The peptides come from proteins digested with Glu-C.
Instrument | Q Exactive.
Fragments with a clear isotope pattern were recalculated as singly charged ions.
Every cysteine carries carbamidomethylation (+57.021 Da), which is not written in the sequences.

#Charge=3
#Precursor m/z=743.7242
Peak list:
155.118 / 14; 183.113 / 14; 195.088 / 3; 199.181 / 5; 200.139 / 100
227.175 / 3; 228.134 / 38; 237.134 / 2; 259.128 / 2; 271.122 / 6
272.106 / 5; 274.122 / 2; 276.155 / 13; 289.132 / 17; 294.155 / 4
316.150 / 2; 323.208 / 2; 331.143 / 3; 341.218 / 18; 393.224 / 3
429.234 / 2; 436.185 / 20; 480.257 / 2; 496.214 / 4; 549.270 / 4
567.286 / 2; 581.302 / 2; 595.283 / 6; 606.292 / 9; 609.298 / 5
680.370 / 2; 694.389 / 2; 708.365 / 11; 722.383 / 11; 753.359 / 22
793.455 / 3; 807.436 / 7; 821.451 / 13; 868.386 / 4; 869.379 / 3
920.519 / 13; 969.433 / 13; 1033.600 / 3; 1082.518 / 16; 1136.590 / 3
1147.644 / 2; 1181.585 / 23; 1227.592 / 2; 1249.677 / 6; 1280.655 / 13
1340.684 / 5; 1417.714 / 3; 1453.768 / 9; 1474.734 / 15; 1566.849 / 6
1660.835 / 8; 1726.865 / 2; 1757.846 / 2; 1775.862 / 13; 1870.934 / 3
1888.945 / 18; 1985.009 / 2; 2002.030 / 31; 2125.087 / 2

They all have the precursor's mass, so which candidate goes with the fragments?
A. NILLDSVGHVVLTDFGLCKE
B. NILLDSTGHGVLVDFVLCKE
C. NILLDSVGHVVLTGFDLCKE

A - NILLDSVGHVVLTDFGLCKE. b and y ions matched: 19 for A, 10 for B and 17 for C.

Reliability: near certain, 99%
Fragment matches: int(GH) 195.088 | int(IL-CO) 199.181 | a(2) 200.139 | int(IL) 227.175 | b(2) 228.134 | int(HV) 237.134 | y(2)-NH3 259.128 | int(LC) 274.122 | y(2) 276.155 | int(CK) 289.132 | int(VGH) 294.155 | int(LDS) 316.150 | b(3)-H2O 323.208 | int(GLC) 331.143 | b(3) 341.218 | int(VGHV) 393.224 | int(LLDS) 429.234 | y(3) 436.185 | y(4) 549.270 | y(5) 606.292 | y(6) 753.359 | y(7) 868.386 | y(8) 969.433 | y(9) 1082.518 | b(11) 1147.644 | y(10) 1181.585 | y(11) 1280.655 | y(12) 1417.714 | y(13) 1474.734 | y(15) 1660.835 | y(16)-H2O 1757.846 | y(16) 1775.862 | y(17)-H2O 1870.934 | y(17) 1888.945 | y(18)-NH3 1985.009 | y(18) 2002.030